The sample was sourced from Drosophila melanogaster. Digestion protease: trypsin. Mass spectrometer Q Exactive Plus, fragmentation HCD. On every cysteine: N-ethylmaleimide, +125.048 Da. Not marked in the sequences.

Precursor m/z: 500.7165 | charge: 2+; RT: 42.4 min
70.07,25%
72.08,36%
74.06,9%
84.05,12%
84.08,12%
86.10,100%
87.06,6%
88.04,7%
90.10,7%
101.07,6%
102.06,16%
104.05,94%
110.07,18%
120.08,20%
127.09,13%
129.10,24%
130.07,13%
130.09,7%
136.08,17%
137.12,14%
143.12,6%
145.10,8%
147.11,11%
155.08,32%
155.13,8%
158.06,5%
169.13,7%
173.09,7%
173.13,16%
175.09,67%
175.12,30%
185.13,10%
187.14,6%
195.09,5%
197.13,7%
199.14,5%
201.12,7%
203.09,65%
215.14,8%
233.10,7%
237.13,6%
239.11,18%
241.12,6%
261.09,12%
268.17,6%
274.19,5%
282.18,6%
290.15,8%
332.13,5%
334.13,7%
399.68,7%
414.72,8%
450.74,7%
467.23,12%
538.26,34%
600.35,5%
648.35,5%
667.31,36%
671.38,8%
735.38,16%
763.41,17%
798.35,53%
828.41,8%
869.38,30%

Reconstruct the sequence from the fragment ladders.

Neutral mass 999.418 Da (precursor m/z 500.7165, 2+).

Beginning at water plus a proton (19.018), read the y ions from the C-terminus:
y1 175.12: +156.10 = R
y3 467.23: +292.11 = possibly E + Y
y4 538.26: +71.03 = A
y5 667.31: +129.05 = E
y6 798.35: +131.04 = M
y7 869.38: +71.03 = A
What is left from the last y ion to MH+: 131.05 = M

b series, read from the N-terminus, beginning at a proton (1.007):
b2 203.09: +202.08 = possibly A + M, or T + T
b3 334.13: +131.04 = M

What the steps support is MAMEA[292.11 Da]R; they leave the rest open.

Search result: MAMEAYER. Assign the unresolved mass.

The gap of 292.11 is YE, calculated 292.106.
The whole peptide comes to 999.415 Da, against 999.418 measured.

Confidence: 99%
Ion assignments: 104.05 immonium M, 175.09 a2, 203.09 b2, 798.35 y6, 667.31 y5, 538.26 y4, 869.38 y7, 175.12 y1, 136.08 immonium Y, 102.06 immonium E, 467.23 y3, 84.05 immonium E-H2O, 261.09 int ME, 334.13 b3, 399.68 y6 2+, 233.10 int ME-CO, 332.13 int AME